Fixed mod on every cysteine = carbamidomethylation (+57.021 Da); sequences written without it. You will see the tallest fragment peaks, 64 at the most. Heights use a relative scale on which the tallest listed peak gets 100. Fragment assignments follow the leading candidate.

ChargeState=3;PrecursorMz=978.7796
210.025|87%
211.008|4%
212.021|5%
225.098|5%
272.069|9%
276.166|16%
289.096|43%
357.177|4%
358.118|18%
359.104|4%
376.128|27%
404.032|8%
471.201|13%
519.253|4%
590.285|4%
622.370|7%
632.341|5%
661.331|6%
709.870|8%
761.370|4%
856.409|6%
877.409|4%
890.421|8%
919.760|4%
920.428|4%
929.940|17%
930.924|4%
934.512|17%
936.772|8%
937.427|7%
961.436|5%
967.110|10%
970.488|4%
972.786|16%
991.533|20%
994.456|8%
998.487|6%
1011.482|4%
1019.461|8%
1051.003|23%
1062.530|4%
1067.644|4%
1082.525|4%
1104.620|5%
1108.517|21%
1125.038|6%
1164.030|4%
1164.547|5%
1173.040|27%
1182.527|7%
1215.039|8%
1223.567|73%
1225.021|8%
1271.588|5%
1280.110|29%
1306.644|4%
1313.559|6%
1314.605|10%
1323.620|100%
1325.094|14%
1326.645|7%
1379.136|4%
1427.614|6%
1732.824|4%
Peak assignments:
276.166 y2 +TR
519.253 y4 +NE
632.341 y5 +I
761.370 y6 +E
890.421 y7 +E
1019.461 y8 +E
1182.527 y9 +Y
1313.559 y10 +M
1427.614 y11 +N
856.409 y13^2 +RK
929.940 y14^2 +F
994.456 y15^2 +E
1051.003 y16^2 +L
1108.517 y17^2 +D
1173.040 y18^2 +E
1280.110 y20^2 +LT
1323.620 y21^2 +S
289.096 b2 +CQ
376.128 b3 +S
1164.030 y18-H2O^2
1215.039 y19-NH3^2
1271.588 y20-NH3^2
1314.605 y21-H2O^2
1379.136 y22-NH3^2
272.069 b2-NH3
358.118 b3-H2O
359.104 b3-NH3
471.201 b4-H2O
972.786 p-H2O^3
357.177 EIN internal
1164.547 y18-H2O^2 isotope
Likeliest peptide: CQSLTEDLEFRKNMYEEEINETR
Estimated confidence: 99%
Modifications: only the fixed ones | Cleavages seen: 17 of 22 | Source protein: Lamin-B1 (Lmnb1, P14733) | Residues: 199-221 | Species: Mus musculus | Measured neutral mass: 2933.317 Da | Order not shown by the fragments: C1-Q2, L4-T5, R11-K12, N20-E21, T22-R23

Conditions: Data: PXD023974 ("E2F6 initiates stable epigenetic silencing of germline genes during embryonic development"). The sample is from Mus musculus. Conditions of this sample: strain: E14TG2a embryonic stem cells; material: nuclear extract; genotype: 3xHA-E2F6 expressing; treatment: anti-HA immunoprecipitation. Run on Q Exactive Plus.